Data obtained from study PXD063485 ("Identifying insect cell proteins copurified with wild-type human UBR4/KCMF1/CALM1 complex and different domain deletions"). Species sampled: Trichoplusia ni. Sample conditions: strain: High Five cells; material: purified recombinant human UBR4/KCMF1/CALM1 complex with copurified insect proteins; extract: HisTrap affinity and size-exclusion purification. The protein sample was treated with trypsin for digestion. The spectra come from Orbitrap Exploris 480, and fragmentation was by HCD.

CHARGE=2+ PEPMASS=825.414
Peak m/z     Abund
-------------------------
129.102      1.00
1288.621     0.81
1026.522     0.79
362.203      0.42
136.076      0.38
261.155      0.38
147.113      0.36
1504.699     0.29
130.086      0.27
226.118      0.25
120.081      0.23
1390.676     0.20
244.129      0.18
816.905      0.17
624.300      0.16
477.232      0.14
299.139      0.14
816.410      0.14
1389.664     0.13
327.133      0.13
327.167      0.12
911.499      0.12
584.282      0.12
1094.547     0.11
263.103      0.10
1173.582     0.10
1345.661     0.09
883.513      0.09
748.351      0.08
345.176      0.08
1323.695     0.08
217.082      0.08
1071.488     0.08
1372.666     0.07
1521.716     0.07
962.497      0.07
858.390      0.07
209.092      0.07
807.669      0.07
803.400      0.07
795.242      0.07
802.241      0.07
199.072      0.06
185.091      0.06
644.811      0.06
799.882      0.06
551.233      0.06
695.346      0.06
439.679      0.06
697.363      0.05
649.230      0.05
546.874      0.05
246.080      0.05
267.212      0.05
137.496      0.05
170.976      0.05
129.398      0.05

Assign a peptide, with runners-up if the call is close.
YYTRLTLDFDTNK
Certainty: 0.99

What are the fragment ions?
y1 (147.113), y2 (261.155), y3 (362.203), y4 (477.232), y5 (624.300), y11 (1323.695), b2 (327.133), b4 (584.282), b5 (697.363), b7 (911.499), b8 (1026.522), b9 (1173.582), b10 (1288.621), b10^2+ (644.811), b11 (1389.664), b11^2+ (695.346), y1-H2O (129.102), y1-NH3 (130.086), y2-NH3 (244.129), y3-NH3 (345.176), a2 (299.139), prec-H2O^2+ (816.410), prec-NH3^2+ (816.905), internal DT-H2O (199.072), internal DT (217.082), internal DF (263.103), immonium F (120.081), immonium Y (136.076), b11 isotope (1390.676)

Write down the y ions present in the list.
y1, y2, y3, y4, y5 and y11.